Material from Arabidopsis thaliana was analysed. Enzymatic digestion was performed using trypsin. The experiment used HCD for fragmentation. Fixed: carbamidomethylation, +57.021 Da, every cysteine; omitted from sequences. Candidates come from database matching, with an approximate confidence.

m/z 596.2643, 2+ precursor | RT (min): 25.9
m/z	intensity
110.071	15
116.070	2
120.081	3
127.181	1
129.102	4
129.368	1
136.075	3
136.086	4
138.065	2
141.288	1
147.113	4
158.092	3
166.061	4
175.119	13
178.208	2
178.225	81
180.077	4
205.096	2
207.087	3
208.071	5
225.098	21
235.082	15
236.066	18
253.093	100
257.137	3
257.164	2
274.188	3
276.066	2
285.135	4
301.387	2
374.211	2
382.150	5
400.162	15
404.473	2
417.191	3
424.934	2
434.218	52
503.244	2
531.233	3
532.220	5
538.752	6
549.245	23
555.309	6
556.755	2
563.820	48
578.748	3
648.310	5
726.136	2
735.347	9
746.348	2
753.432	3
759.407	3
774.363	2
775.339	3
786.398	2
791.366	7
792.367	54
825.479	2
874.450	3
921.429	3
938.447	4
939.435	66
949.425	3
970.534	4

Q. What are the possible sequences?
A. DHFGSVN(+0.98)CVR
Match probability: 99%

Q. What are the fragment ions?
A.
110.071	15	H immonium
116.070	2	?
120.081	3	F immonium
127.181	1	?
129.102	4	?
129.368	1	?
136.075	3	?
136.086	4	?
138.065	2	?
141.288	1	?
147.113	4	?
158.092	3	y1-NH3
166.061	4	?
175.119	13	y1
178.208	2	?
178.225	81	?
180.077	4	?
205.096	2	FG internal
207.087	3	?
208.071	5	?
225.098	21	a2
235.082	15	b2-H2O
236.066	18	?
253.093	100	b2
257.137	3	?
257.164	2	y2-NH3
274.188	3	y2
276.066	2	N(+0.98)C internal
285.135	4	HF internal
301.387	2	?
374.211	2	?
382.150	5	b3-H2O
400.162	15	b3
404.473	2	?
417.191	3	y3-NH3
424.934	2	?
434.218	52	y3
503.244	2	?
531.233	3	y4-H2O
532.220	5	y4-NH3
538.752	6	y9++
549.245	23	y4
555.309	6	?
556.755	2	?
563.820	48	?
578.748	3	?
648.310	5	y5
726.136	2	?
735.347	9	y6
746.348	2	?
753.432	3	?
759.407	3	?
774.363	2	y7-H2O
775.339	3	y7-NH3
786.398	2	?
791.366	7	?
792.367	54	y7
825.479	2	?
874.450	3	?
921.429	3	y8-H2O
938.447	4	?
939.435	66	y8
949.425	3	?
970.534	4	?

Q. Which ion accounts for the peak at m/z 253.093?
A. The ion b2 accounts for m/z 253.093: the first 2 residues (DH), charge 1+.

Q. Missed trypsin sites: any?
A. Zero.

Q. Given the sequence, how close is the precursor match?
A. Calc. m/z 596.2642, error +0.2 ppm.

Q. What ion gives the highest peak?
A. mz=253.093; ion=b2; description=the first 2 residues (DH), charge 1+